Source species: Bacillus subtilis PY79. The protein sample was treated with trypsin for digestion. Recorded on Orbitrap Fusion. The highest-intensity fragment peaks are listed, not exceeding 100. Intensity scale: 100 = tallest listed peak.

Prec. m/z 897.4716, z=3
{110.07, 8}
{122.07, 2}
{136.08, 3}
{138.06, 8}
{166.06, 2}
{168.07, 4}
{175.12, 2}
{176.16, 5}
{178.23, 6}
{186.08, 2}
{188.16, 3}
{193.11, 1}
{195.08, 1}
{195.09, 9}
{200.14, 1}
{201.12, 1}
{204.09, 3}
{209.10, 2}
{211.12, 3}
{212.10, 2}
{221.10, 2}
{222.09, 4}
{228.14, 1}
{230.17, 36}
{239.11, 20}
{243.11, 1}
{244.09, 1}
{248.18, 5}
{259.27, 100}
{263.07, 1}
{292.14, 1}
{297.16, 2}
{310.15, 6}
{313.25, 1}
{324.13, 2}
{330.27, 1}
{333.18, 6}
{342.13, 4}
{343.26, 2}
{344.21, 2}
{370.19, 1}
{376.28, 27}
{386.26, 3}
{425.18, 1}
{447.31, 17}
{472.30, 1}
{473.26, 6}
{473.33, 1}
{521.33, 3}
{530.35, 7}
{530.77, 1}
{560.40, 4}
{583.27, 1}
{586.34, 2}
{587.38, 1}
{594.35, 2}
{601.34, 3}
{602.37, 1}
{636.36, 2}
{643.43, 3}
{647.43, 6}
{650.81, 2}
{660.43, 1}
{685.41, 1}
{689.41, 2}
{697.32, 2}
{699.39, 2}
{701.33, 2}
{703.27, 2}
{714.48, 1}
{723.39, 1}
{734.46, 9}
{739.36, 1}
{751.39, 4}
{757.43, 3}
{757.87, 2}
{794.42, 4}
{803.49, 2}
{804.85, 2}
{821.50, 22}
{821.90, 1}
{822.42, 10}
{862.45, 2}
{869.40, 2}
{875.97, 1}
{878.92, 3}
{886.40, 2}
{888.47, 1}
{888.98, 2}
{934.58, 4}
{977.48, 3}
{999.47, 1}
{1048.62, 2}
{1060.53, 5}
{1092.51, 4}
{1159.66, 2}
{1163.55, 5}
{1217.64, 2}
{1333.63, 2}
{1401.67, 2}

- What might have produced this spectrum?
  THADDYK(tmt)PEDLQNISSSIAK(tmt) (0.99)

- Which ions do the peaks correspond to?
  376.28 [y1 +K(tmt)]; 447.31 [y2 +A]; 560.40 [y3 +I]; 647.43 [y4 +S]; 734.46 [y5 +S]; 821.50 [y6 +S]; 934.58 [y7 +I]; 1048.62 [y8 +N]; 794.42 [y17 3+]; 239.11 [b2 +TH]; 310.15 [b3 +A]; 425.18 [b4 +D]; 703.27 [b6 +DY]; 1060.53 [b7 +K(tmt)]; 530.77 [b7 2+]; 1401.67 [b10 +PED]; 701.33 [b10 2+]; 757.87 [b11 2+ +L]; 821.90 [b12 2+ +Q]; 878.92 [b13 2+ +N]; 803.49 [y6-H2O]; 1159.66 [y9-NH3]; 221.10 [b2-H2O]; 292.14 [b3-H2O]; 204.09 [b4-H2O 2+]; 211.12 [a2]; 324.13 [int. HAD]; 342.13 [int. PED]; 583.27 [int. PEDLQ]; 636.36 [int. DYK(tmt)]; 697.32 [int. PEDLQN]; 699.39 [int. K(tmt)PED]; 751.39 [int. DDYK(tmt)]; 110.07 [immonium H]; 136.08 [immonium Y]; 230.17 [cleaved tag]